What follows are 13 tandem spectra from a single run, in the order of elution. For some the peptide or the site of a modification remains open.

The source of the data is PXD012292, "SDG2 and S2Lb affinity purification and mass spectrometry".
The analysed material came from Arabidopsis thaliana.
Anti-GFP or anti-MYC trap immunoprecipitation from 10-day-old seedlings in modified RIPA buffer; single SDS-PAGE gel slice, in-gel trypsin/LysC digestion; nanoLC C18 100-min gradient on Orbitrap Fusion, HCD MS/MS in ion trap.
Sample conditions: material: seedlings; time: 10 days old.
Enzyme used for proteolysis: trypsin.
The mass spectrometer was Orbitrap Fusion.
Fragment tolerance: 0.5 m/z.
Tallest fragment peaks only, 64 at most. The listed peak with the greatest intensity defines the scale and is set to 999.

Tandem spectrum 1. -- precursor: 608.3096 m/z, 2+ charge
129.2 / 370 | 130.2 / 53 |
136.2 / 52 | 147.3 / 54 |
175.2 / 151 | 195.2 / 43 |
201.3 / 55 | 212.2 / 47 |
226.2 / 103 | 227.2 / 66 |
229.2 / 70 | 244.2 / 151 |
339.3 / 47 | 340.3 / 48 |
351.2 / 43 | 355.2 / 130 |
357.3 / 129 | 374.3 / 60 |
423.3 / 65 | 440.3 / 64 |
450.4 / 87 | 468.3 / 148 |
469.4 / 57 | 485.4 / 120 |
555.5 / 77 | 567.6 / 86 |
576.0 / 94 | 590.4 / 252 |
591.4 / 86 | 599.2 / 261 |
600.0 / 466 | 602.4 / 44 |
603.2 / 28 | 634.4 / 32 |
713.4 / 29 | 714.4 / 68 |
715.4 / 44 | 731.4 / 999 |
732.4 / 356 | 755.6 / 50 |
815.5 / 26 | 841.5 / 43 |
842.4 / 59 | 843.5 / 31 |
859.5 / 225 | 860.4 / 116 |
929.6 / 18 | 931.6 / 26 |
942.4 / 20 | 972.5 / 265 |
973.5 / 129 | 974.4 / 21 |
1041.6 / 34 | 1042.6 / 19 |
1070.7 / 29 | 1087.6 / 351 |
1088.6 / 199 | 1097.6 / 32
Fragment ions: y1 +R (175.2), y4 +W[Oxidation]QE (634.4), y5 +P (731.4), y6 +Q (859.5), y7 +I (972.5), y8 +D (1087.6), b2 +KD (244.2), b3 +I (357.3), b4 +Q (485.4), b8 (1041.6), y5-H2O (713.4), y5-NH3 (714.4), y6-H2O (841.5), y6-NH3 (842.4), b2-H2O (226.2), b3-H2O (339.3), b3-NH3 (340.3), b4-NH3 (468.3), p-H2O^2 (599.2), b4-NH3 M+1 (469.4), y5 M+1 (732.4), y6-NH3 M+1 (843.5), y6 M+1 (860.4), y7 M+1 (973.5), b8 M+1 (1042.6), y8 M+1 (1088.6)
Best match: KDIQPW[Oxidation]QER (confidence 70%)
Neutral mass: 1214.605 Da

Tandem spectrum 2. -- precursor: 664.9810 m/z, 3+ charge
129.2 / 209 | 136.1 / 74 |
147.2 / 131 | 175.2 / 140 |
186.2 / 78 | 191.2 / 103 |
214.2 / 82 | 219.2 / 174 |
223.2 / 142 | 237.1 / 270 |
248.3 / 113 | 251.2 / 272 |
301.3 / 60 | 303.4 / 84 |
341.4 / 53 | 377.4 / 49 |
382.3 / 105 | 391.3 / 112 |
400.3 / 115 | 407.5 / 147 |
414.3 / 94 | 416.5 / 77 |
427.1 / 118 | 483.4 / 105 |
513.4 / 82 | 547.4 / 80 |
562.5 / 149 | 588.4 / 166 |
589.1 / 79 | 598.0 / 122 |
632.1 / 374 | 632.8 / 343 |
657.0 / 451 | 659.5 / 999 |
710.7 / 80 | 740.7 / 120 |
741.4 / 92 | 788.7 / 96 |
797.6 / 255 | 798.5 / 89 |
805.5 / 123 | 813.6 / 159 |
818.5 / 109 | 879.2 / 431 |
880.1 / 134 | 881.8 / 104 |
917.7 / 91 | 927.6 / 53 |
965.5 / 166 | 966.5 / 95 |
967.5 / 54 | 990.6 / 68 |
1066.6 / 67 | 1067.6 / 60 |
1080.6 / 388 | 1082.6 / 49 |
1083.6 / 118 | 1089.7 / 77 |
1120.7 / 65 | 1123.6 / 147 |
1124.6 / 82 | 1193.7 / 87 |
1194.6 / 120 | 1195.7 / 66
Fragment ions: y1 +R (175.2), y2 +K (303.4), y3 +I (416.5), y4 +M (547.4), y6 +EE (805.5), y7 +C[Carbamidomethyl] (965.5), y7^2 (483.4), y8 +T (1066.6), y9 +G (1123.6), y9^2 (562.5), y10 +A (1194.6), y10^2 (598.0), y14^2 (797.6), y15^2 +Y (879.2), y16^3 +H (632.1), b2 +[Acetyl]-GH (237.1), b4 +YL (513.4), b9 (927.6), b2-H2O (219.2), b7^2 or b3 (400.3), immonium Y (136.1), y7 M+1 (966.5), y9 M+1 (1124.6), y10 M+1 (1195.7)
Best match: [Acetyl]-GHYLNATAGTC[Carbamidomethyl]EEMIKR (confidence 35%); [Acetyl]-GHYLNATAGTC[Carbamidomethyl]EEMLKR (confidence 35%)
I/L variants: identical fragment masses.
Neutral mass: 1991.921 Da

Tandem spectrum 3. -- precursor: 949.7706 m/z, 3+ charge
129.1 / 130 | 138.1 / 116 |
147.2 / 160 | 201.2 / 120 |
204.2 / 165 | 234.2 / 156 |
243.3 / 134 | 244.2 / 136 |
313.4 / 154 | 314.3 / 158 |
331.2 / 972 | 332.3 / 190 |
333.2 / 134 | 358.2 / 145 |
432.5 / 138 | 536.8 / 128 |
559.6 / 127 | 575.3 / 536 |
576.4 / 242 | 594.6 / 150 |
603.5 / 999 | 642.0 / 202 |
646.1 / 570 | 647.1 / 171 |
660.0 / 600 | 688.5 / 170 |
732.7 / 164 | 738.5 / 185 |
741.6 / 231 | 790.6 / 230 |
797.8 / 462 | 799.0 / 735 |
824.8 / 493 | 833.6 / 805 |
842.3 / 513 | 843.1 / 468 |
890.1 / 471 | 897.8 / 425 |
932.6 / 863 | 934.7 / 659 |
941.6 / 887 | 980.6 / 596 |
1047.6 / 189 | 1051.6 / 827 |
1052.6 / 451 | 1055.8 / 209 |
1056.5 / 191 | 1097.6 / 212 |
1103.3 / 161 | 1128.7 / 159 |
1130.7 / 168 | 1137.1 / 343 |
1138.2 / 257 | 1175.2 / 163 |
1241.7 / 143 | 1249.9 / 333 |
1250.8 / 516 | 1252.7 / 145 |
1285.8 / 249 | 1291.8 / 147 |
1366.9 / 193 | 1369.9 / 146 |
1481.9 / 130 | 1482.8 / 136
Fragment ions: y1 +K (147.2), y4 +PEW[Oxidation] (575.3), y5 +Y (738.5), y8 +AGN (980.6), y9 +A (1051.6), y12 +DSI (1366.9), y24^3 (897.8), b12^2 (603.5), b13^2 +L (660.0), b14 +Y (1481.9), b14^2 (741.6), b15^2 +D (799.0), b16^2 +S (842.3), b18^2 +IA (934.7), b21^2 +AGN (1055.8), b22^2 +Y (1137.1), b24^2 +PE (1249.9), y2-H2O (331.2), b17-H2O^2 (890.1), a2 or y1-H2O (129.1), y19^3 or b14-H2O^2 (732.7), y4 M+1 (576.4), y9 M+1 (1052.6), b14 M+1 (1482.8)
Best match: VGGTNHSHATQDLYDSIAAGNYPEW[Oxidation]K (confidence 65%); VGGTNHSHATQDLYDSIAAGNYP[Oxidation]EWK (confidence 5%)
Same sequence; the site is what is uncertain.
Neutral mass: 2846.290 Da

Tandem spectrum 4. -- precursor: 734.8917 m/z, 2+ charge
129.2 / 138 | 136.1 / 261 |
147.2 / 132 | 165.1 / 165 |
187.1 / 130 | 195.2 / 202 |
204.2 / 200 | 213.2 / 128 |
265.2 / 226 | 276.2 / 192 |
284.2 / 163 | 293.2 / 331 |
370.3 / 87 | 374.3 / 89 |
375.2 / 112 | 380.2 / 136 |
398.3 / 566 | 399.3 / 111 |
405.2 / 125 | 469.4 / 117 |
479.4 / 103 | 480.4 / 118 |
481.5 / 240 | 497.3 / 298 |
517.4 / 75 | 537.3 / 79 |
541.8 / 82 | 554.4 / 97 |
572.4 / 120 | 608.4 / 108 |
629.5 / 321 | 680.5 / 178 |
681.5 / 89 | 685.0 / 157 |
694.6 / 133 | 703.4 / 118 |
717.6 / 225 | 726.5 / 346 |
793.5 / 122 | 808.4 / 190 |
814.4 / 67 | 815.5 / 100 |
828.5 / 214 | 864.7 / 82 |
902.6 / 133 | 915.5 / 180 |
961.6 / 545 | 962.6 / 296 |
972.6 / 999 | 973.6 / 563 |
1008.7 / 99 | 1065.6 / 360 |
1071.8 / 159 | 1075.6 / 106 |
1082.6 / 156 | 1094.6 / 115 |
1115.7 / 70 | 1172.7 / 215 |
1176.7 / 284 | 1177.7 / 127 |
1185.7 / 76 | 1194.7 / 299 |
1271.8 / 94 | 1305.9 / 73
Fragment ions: y1 +K (147.2), y2 +G (204.2), y4 +GL (374.3), y6 +PT (572.4), y7 +G (629.5), y9 +AQ (828.5), y10 +S (915.5), y11 +G (972.6), y12 +V (1071.8), y13 +N (1185.7), b2 +[Acetyl]-LG (213.2), b3 +A (284.2), b4 +N (398.3), b5 +V (497.3), b6 +G (554.4), y1-H2O (129.2), y2-NH3 (187.1), b2-H2O (195.2), b4-H2O (380.2), b5-H2O (479.4), b5-NH3 (480.4), b6-NH3 (537.3), b15-NH3 (1305.9), a4 (370.3), a5 (469.4), b4 M+1 (399.3), y11 M+1 (973.6)
Best match: [Acetyl]-LGANVGSAQGPTGLGK (confidence 65%)
Neutral mass: 1467.769 Da

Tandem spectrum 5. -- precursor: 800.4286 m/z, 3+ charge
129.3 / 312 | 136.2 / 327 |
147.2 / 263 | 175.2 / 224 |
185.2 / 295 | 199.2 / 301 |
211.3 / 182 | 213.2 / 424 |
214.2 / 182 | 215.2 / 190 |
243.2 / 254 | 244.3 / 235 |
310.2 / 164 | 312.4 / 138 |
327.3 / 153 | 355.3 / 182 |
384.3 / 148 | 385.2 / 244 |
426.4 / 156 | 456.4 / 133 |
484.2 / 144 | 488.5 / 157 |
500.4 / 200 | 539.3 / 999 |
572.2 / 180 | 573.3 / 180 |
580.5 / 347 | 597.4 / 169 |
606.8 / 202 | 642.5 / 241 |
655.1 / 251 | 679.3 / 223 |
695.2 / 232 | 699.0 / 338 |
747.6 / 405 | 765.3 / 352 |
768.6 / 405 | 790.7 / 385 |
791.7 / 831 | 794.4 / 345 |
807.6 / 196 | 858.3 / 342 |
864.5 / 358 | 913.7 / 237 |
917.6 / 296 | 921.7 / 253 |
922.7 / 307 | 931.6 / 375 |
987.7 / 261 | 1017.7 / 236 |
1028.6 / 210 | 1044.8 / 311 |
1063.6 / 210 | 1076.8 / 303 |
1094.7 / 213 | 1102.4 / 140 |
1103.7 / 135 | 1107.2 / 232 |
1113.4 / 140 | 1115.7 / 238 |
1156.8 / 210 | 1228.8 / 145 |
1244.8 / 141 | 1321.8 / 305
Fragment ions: y1 +K (147.2), y7 (807.6), y8 +G (864.5), y10 +AQ (1063.6), y13^2 +PDI (695.2), y18^2 (987.7), y19^2 +N (1044.8), b2 +VL (213.2), b3 +V (312.4), b4 +N (426.4), b5 +I (539.3), b14^2 (768.6), b20^2 (1076.8), y1-H2O (129.3), a2 (185.2)
Best match: VLVNIEQQSPDIAQGVH[Oxidation]GHLTK (confidence 35%); VLVNIEQQSPDIAQGVHGH[Oxidation]LTK (confidence 35%)
Same sequence; the site is what is uncertain.
Neutral mass: 2398.264 Da

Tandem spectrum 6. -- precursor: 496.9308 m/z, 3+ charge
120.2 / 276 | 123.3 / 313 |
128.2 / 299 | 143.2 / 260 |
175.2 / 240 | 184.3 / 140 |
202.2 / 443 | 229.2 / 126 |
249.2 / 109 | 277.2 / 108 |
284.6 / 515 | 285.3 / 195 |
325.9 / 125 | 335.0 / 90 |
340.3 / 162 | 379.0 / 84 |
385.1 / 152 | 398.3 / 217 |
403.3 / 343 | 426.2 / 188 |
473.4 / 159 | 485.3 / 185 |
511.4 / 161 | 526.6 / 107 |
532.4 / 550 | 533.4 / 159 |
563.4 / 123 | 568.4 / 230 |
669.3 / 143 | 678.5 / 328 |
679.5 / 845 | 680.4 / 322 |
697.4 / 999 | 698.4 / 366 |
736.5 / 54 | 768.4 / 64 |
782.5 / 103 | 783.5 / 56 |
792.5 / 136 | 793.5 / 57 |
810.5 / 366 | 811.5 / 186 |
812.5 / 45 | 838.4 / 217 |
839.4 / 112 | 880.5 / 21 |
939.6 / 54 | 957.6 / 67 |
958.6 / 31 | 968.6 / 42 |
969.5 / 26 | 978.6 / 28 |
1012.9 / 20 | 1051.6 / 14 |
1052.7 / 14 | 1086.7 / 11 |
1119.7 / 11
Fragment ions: y1 +R (175.2), y3 +LD (403.3), y3^2 (202.2), y4 +E (532.4), y5 +F (679.5), y6 +I (792.5), y8 +GE (978.6), b3 +[Acetyl]-RAQ (398.3), b4 +L (511.4), b5 +G (568.4), b5^2 (284.6), b6 +E (697.4), b7 +I (810.5), b8 +F (957.6), b9 +E (1086.7), b8-H2O (939.6), y5^2 or b6-H2O^2 (340.3), immonium F (120.2), y4 M+1 (533.4), y5 M+1 (680.4), b6 M+1 (698.4), y6 M+1 (793.5), b7 M+1 (811.5), b8 M+1 (958.6)
Best match: [Acetyl]-RAQLGEIFELDR (confidence 70%)
Neutral mass: 1487.771 Da

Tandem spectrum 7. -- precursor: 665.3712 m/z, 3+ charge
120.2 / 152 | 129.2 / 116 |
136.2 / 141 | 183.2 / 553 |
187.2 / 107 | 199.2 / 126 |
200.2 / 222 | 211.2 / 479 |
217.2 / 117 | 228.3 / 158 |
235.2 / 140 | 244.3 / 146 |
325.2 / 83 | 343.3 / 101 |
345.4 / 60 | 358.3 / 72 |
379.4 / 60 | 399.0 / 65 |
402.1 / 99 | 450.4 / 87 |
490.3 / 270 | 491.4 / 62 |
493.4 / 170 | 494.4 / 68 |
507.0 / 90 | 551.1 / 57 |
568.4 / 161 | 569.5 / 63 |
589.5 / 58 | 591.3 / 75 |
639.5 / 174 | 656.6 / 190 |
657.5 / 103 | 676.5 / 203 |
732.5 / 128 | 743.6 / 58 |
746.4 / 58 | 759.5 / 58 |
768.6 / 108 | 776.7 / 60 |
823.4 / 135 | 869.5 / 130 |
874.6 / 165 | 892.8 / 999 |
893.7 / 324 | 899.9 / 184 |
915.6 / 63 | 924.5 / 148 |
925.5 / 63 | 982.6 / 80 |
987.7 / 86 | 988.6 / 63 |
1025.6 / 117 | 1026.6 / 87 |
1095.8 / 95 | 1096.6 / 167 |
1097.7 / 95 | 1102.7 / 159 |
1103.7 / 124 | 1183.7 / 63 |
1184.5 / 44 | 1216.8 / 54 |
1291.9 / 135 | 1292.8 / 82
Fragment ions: y2 +PK (244.3), y3 +N (358.3), y5 +PL (568.4), y6 +A (639.5), y7 +E (768.6), y8 +T (869.5), y9 +L (982.6), y10 +L (1095.8), y12 +PV (1291.9), y16^2 (892.8), b2 +[Delta:H(2)C(2)]-IA (211.2), b8^2 (450.4), b9^2 +L (507.0), b17^2 (924.5), y1-H2O (129.2), b17-H2O^2 (915.6), a2 (183.2), y5 M+1 (569.5), y12 M+1 (1292.8)
Best match: [Delta:H(2)C(2)]-IAPEEHPVLLTEAPLNPK (confidence 85%)
Theoretical neutral mass: 1993.0884 Da
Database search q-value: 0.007
Neutral mass: 1993.092 Da

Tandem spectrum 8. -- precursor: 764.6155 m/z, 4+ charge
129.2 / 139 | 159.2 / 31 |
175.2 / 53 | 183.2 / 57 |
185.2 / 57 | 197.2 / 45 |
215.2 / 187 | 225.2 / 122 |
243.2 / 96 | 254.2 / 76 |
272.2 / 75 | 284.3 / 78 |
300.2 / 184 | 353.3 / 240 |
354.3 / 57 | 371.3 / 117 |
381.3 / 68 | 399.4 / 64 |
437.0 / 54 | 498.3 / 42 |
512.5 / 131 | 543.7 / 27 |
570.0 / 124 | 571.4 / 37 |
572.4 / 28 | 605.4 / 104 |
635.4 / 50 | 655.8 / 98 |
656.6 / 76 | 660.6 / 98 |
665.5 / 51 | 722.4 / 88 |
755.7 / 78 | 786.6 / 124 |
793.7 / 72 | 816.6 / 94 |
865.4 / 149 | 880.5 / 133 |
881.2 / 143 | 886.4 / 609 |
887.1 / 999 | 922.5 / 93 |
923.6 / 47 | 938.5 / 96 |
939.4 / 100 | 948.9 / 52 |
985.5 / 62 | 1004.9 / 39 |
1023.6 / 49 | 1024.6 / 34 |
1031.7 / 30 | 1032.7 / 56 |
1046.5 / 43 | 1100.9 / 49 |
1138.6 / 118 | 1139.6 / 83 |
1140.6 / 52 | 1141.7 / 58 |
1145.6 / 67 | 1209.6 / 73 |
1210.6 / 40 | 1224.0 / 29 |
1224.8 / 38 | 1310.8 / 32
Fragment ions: y1 +R (175.2), y3 +YC[Carbamidomethyl] (498.3), y4 +H (635.4), y5 +S (722.4), y7 +SL (922.5), y8 +T (1023.6), y8^2 (512.5), y9 +N[Deamidated] (1138.6), y9^2 (570.0), y10 +A (1209.6), y10^2 (605.4), y11 +T (1310.8), y11^2 (655.8), y14^2 +GGF (786.6), y18^2 (1032.7), y21^3 +VM[Oxidation]H (816.6), y23^3 +PI (886.4), y25^3 +GV (938.5), b2 +EL (243.2), b3 +G (300.2), b4 +V (399.4), b2-H2O (225.2), b4-H2O (381.3), a2 (215.2), a3 (272.2), a4 (371.3), y7 M+1 (923.6), y8 M+1 (1024.6), y9 M+1 (1139.6), y10 M+1 (1210.6)
Best match: ELGVPIVM[Oxidation]HDYLTGGFTAN[Deamidated]TSLSHYC[Carbamidomethyl]R (confidence 90%)
Theoretical neutral mass: 3054.4215 Da
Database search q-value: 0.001
Protein's organism: Arabidopsis thaliana
Neutral mass: 3054.433 Da

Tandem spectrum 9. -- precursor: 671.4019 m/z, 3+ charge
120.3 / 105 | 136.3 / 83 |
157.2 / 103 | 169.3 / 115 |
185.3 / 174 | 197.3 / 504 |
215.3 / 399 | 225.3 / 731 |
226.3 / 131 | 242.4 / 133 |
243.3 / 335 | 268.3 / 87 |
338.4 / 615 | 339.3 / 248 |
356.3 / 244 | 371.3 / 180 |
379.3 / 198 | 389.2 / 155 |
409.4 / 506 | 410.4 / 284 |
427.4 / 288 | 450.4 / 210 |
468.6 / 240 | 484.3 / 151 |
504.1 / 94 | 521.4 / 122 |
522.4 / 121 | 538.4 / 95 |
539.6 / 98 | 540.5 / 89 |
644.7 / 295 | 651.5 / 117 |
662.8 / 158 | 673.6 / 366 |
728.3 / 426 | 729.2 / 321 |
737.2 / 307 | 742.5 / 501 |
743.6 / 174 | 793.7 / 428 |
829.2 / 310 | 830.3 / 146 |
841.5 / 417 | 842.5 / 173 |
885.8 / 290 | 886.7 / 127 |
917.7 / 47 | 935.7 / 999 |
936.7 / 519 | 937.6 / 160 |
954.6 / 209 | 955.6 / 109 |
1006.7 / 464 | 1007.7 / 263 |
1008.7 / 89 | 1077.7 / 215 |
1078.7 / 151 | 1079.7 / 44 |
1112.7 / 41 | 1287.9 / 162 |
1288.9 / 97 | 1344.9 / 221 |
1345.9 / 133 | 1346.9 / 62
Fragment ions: y12 (1287.9), y12^2 (644.7), y13 +G (1344.9), y14^2 +Q (737.2), y15^2 +L (793.7), y16^2 +A (829.2), y17^2 +L (885.8), b2 +[Acetyl]-SL (243.3), b3 +L (356.3), b4 +A (427.4), b2-H2O (225.3), b3-H2O (338.4), b4-H2O (409.4), b6-NH3 (651.5), a2 (215.3), b9^2 or y8^2 (468.6), y9^2 or b10^2 (504.1), y10^2 or b11^2 (539.6), y8 or b9 (935.7), y9 or b10 (1006.7), y10 or b11 (1077.7), y12 M+1 (1288.9), y13 M+1 (1345.9)
Best match: [Acetyl]-SLLALQGPLAAPVLQHLTK (confidence 30%)
Neutral mass: 2011.184 Da

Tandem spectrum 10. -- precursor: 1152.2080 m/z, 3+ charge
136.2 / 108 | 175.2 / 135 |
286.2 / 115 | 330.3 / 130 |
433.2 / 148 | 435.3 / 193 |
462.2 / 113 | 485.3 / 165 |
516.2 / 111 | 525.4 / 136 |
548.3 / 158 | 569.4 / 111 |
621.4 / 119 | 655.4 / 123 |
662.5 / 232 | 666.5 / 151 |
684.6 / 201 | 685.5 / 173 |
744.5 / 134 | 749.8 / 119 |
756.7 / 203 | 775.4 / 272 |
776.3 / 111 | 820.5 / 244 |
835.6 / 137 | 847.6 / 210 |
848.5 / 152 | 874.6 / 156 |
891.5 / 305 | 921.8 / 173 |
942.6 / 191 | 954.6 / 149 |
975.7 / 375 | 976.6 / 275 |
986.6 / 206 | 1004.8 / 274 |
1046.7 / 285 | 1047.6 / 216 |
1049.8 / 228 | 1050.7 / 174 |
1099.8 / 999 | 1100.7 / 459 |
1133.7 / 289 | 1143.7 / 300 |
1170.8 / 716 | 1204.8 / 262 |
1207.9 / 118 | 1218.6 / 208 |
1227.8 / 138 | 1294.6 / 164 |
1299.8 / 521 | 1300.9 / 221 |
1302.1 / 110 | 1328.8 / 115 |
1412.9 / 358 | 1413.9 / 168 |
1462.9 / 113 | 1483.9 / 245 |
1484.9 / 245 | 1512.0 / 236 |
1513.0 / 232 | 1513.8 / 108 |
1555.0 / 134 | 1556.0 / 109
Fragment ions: y1 +R (175.2), y6 (684.6), y7 +Y (847.6), y9 +GA (975.7), y10 +A (1046.7), y12 +TA (1218.6), y29^2 (1483.9), b10 (942.6), b12 +LD (1170.8), b13 +G (1227.8), b14 +T (1328.8), b24^2 (1204.8), y6-H2O (666.5), y11-H2O (1099.8), y22-H2O^2 (1133.7), a8 (744.5), b6-H2O or y5-H2O (569.4), immonium Y (136.2), y9 M+1 (976.6), y10 M+1 (1047.6), y11-H2O M+1 (1100.7)
Best match: AEATDVANAVLDGTDC[Carbamidomethyl]VM[Oxidation]LSGETAAGAYPELAVR selected as M+1 (confidence 50%)
Neutral mass: 3453.602 Da (M+1 peak)

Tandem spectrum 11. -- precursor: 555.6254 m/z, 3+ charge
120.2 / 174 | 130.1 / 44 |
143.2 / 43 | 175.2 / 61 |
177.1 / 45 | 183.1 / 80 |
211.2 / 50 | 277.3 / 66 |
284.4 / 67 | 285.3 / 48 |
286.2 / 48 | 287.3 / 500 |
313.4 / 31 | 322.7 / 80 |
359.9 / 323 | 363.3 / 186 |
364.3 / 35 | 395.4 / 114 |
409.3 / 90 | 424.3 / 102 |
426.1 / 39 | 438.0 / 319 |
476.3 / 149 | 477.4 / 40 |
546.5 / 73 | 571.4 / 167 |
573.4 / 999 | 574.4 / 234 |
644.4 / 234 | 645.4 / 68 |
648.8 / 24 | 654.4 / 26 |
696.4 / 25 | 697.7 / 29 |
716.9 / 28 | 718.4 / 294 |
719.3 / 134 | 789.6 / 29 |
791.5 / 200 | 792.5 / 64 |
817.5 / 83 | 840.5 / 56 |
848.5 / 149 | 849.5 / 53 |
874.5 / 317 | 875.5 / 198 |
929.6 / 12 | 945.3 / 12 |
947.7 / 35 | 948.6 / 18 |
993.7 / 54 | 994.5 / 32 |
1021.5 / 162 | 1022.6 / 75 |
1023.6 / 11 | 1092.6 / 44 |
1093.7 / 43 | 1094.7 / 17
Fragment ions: y1 +R (175.2), y3 +TS (363.3), y4 +L (476.3), y5 +P (573.4), y5^2 (287.3), y6 +A (644.4), y6^2 (322.7), y7 +F (791.5), y8 +G (848.5), y9 +V (947.7), y10 +M[Oxidation] (1094.7), b2 +[Delta:H(2)C(2)]-LH (277.3), b3 +F (424.3), b4 +F (571.4), b5 +M[Oxidation] (718.4), b5^2 (359.9), b6 +V (817.5), b6^2 (409.3), b7 +G (874.5), b7^2 (438.0), b8 +F (1021.5), b9 +A (1092.6), immonium F (120.2), y3 M+1 (364.3), y4 M+1 (477.4), y5 M+1 (574.4), y6 M+1 (645.4), b5 M+1 (719.3), y7 M+1 (792.5), y8 M+1 (849.5), b7 M+1 (875.5), y9 M+1 (948.6), b8 M+1 (1022.6)
Best match: [Delta:H(2)C(2)]-LHFFM[Oxidation]VGFAPLTSR (confidence 85%)
Theoretical neutral mass: 1663.8545 Da
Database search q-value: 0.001
Neutral mass: 1663.854 Da

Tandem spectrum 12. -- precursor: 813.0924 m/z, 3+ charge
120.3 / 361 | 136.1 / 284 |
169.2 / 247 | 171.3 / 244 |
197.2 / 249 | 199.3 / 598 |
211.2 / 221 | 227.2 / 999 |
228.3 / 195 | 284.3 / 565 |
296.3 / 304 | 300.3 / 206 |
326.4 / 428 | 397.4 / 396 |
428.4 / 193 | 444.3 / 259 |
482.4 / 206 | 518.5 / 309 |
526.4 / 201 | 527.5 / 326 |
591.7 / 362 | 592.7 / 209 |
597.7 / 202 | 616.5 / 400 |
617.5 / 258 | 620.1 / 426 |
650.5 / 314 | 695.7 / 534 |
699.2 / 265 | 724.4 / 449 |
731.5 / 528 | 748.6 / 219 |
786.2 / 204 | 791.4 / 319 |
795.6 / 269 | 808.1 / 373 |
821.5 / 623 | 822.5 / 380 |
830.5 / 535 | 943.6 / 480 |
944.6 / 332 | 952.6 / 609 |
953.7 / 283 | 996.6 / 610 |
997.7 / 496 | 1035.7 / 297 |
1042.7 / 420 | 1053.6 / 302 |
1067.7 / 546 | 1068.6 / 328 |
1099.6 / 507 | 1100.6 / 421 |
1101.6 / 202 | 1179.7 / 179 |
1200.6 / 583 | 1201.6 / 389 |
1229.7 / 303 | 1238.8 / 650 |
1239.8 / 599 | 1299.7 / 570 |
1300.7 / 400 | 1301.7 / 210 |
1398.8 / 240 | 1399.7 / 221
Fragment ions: y4 (444.3), y6 +GD (616.5), y7 +D (731.5), y8 +V (830.5), y9 +L (943.6), y10 +V (1042.7), y12 +PV (1238.8), y12^2 (620.1), b1 +[Acetyl]-R (199.3), b13-H2O^2 (795.6), a1 (171.3), immonium F (120.3), y9 M+1 (944.6), y12 M+1 (1239.8)
Best match: [Acetyl]-RMPTFFETFPVVLVDGDGIVR (confidence 80%)
Neutral mass: 2436.255 Da

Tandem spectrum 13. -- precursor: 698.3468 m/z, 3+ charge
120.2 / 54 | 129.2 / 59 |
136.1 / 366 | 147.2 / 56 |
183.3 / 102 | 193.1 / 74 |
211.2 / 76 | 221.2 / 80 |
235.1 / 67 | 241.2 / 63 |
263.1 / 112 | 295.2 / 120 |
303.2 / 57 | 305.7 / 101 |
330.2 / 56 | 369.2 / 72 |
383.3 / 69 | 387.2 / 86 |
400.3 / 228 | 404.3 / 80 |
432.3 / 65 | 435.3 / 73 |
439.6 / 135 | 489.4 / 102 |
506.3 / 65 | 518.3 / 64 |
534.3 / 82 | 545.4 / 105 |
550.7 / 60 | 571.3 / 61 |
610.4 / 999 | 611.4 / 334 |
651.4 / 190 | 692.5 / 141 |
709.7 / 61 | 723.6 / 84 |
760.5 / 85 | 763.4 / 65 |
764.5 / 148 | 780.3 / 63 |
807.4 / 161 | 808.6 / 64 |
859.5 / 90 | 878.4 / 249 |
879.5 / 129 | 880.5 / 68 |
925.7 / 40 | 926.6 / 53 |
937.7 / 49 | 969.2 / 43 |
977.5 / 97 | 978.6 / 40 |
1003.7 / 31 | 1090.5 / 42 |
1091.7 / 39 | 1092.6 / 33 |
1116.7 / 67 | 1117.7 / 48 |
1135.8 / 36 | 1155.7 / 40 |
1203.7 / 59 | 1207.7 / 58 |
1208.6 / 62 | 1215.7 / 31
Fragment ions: y3 +PQR (400.3), y5 +PI (610.4), y5^2 (305.7), y6 +I (723.6), y9 +DDY (1116.7), y10 +V (1215.7), b3 +[Delta:H(2)C(2)]-IYE (432.3), b4 +L (545.4), b6 +M[Oxidation]D (807.4), b7 +A (878.4), b8^2 +V (489.4), b10 +DD (1207.7), y3-NH3 (383.3), b8 or y16^2 (977.5), immonium Y (136.1), y5 M+1 (611.4), b6 M+1 (808.6), b7 M+1 (879.5), y9 M+1 (1117.7)
Best match: [Delta:H(2)C(2)]-IYELM[Oxidation]DAVDDYIPIPQR (confidence 85%)
Theoretical neutral mass: 2092.0187 Da
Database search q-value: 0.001
Neutral mass: 2092.019 Da